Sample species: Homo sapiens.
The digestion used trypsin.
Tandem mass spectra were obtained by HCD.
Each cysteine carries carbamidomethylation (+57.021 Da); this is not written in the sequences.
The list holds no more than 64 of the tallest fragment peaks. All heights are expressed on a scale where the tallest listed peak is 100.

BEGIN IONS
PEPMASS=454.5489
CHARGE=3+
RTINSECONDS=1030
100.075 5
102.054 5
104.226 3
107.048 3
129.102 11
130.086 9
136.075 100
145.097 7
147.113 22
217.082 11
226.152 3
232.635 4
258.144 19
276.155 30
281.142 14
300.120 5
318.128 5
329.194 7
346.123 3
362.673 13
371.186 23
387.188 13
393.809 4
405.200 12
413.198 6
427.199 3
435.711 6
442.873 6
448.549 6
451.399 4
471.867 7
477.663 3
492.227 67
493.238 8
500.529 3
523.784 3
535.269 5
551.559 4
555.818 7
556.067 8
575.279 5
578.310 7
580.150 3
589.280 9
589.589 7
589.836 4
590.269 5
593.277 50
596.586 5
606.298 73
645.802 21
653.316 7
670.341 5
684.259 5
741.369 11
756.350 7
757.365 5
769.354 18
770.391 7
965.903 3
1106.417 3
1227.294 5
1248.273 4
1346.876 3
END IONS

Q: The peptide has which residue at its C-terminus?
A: K = lysine.

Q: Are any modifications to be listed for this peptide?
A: None.

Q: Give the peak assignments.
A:
E immonium	102.05
y1-18	129.10
y1-17	130.09
Y immonium	136.08
a2	145.10
y1	147.11
int. SE	217.08
y2-18	258.14
y2	276.16
int. TSE-18	300.12
int. TSE	318.13
b3	329.19
int. SEE	346.12
y3-18	387.19
y3	405.20
b7-17^2	427.20
b7^2	435.71
parent-18^3	448.55
y4	492.23
b5-17	589.28
y5	593.28
b5	606.30
y10^2	645.80
a6	741.37
y6	756.35
b6	769.35

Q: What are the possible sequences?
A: ATRYNYTSEEK (almost certain, 99%)

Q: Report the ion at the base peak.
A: m/z 136.075: Y immonium, the immonium ion of tyrosine.

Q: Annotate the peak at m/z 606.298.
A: The m/z 606.298 peak is b5, meaning the first 5 residues (ATRYN), charge 1+.

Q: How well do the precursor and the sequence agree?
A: m/z (calc) = 454.5492; error = -0.8 ppm.

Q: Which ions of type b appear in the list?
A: b3, b5, b6 and b7.